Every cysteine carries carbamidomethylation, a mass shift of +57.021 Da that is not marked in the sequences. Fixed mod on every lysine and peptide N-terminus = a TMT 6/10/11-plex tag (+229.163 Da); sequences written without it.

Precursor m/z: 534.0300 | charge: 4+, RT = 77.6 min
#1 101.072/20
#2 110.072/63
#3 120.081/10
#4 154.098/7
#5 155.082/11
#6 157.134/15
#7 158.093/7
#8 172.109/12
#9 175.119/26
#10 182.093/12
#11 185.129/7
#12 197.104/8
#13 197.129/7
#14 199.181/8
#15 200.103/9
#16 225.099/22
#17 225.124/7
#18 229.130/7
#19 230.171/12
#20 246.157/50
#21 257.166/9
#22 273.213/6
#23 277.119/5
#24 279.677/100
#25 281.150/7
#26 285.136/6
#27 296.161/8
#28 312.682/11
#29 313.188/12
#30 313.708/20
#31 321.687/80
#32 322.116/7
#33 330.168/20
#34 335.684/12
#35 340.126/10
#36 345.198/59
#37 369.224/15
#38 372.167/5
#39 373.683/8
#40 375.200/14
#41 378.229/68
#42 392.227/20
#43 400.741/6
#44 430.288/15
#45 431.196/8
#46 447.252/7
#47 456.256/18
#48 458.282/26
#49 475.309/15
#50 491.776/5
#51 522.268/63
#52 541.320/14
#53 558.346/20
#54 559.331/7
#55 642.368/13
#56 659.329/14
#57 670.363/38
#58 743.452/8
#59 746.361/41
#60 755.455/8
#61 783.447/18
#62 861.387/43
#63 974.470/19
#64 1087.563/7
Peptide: DLM[Oxidation]ELQALIDSHFEAR
ID confidence: 0.99
Modifications: oxidation on M3
Elemental formula: C90[13C]4H150N23[15N]O30S
Monoisotopic mass: 2132.0775 Da
Precursor error: +6.3 ppm
Bond coverage: 11 of 15
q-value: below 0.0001
From protein: Troponin T, fast skeletal muscle (Tnnt3, Q9QZ47)
Location: 81-96
What each peak is:
immonium Q: 101.072
immonium H: 110.072
immonium F: 120.081
int. AL-28: 157.134
y1-17: 158.093
int. QA-28: 172.109
y1: 175.119
int. AL: 185.129
int. SH-28: 197.104
int. QA: 200.103
int. SH: 225.099
y2-17: 229.130
cleaved tag: 230.171
y2: 246.157
int. FE: 277.119
int. HF: 285.136
int. LQA: 313.188
int. DSH-18: 322.116
y5^2+: 330.168
int. DSH: 340.126
b1: 345.198
int. SHF: 372.167
y6^2+: 373.683
y3: 375.200
a2: 430.288
y7^2+: 431.196
b2: 458.282
y4: 522.268
b3-64: 541.320
y5: 659.329
b4-64: 670.363
y6: 746.361
b5-64: 783.447
y7: 861.387
y8: 974.470
y9: 1087.563

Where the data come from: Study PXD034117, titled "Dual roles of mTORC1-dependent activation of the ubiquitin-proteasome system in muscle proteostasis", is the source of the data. This one is from Mus musculus. Sample details: material: skeletal muscle. Protein cleavage by trypsin. The peptides were measured on Q Exactive HF.